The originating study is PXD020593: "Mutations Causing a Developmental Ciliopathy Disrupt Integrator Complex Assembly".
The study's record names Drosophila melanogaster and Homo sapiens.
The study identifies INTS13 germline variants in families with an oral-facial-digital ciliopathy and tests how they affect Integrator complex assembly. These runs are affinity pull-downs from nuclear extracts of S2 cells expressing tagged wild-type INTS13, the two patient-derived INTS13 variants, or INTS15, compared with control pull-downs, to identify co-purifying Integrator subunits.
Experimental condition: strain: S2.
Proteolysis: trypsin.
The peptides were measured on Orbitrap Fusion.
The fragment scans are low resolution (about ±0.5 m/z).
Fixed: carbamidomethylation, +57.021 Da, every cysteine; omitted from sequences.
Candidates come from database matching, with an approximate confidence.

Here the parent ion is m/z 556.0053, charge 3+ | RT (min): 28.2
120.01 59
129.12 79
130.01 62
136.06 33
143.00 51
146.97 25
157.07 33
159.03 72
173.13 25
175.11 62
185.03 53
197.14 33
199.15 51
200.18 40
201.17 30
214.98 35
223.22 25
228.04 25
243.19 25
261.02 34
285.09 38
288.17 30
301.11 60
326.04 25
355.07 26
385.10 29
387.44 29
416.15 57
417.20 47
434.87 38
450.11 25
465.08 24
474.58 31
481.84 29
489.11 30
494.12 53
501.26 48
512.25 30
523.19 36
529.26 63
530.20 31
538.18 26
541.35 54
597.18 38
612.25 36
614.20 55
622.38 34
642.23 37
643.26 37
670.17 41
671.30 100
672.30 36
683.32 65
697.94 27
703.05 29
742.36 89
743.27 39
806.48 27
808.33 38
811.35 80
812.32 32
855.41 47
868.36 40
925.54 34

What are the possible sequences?
#1 KALLDAAQIAGLNVLR (prob. 99%)

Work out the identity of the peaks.
671.30  y6
742.36  y7
811.35  b8
683.32  b7
175.11  y1
614.20  y5
541.35  b5
501.26  y4
855.41  y8
743.27  y7 M+1
285.09  a3
672.30  y6 M+1
612.25  b6
157.07  y1-H2O or b3^2
812.32  b8 M+1
288.17  y2

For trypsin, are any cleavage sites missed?
Missed cleavages: 1; C-terminal to K1.

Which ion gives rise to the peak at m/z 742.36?
m/z 742.36 = y7; the last 7 residues (AGLNVLR), charge 1+.